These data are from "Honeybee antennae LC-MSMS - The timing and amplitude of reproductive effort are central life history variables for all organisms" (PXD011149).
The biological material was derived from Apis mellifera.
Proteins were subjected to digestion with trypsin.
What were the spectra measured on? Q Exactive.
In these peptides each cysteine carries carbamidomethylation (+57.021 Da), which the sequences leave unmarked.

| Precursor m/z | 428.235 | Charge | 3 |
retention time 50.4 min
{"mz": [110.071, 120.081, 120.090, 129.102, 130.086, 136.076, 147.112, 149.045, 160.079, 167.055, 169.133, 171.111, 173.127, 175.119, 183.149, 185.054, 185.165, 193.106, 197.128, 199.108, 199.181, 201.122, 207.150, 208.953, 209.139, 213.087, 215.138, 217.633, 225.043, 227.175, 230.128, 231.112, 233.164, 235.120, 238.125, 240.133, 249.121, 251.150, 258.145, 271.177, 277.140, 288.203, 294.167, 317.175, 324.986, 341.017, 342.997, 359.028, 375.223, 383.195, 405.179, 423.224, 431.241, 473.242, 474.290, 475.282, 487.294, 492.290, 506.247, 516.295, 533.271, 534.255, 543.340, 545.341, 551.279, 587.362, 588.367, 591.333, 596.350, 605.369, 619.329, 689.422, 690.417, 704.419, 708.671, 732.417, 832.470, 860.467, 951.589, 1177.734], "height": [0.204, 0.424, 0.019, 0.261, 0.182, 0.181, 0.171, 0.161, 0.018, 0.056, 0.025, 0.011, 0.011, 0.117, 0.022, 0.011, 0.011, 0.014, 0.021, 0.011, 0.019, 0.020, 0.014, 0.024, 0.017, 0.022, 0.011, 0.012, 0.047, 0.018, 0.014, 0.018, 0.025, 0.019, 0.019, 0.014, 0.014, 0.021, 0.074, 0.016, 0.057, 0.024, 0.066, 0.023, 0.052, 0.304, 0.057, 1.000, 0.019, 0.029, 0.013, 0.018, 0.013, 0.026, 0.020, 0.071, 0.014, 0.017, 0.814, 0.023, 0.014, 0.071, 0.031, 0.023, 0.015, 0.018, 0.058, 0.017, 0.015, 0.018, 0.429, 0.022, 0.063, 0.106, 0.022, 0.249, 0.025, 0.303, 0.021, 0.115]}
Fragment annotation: 147.112 is y1 +K; 423.224 is y3 +FE; 551.279 is y4 +Q; 294.167 is b2 +HR; 506.247 is b4 +PD; 619.329 is b5 +L; 732.417 is b6 +I; 860.467 is b7 +Q; 129.102 is y1-H2O; 130.086 is y1-NH3; 258.145 is y2-H2O; 533.271 is y4-H2O; 534.255 is y4-NH3; 277.140 is b2-NH3; 591.333 is a5; 704.419 is a6; 199.181 is int LI-CO; 213.087 is int PD; 227.175 is int LI; 405.179 is int QFE; 110.071 is imm H; 120.081 is imm F
Assignment: HRPDLIQFEK
Probability correct: 0.99
PTMs: none
Monoisotopic mass: 1281.6830 Da
Matched intensity: 53%
Backbone bonds with an ion: 6 of 9
Order taken from the database: H1-R2, P3-D4, F8-E9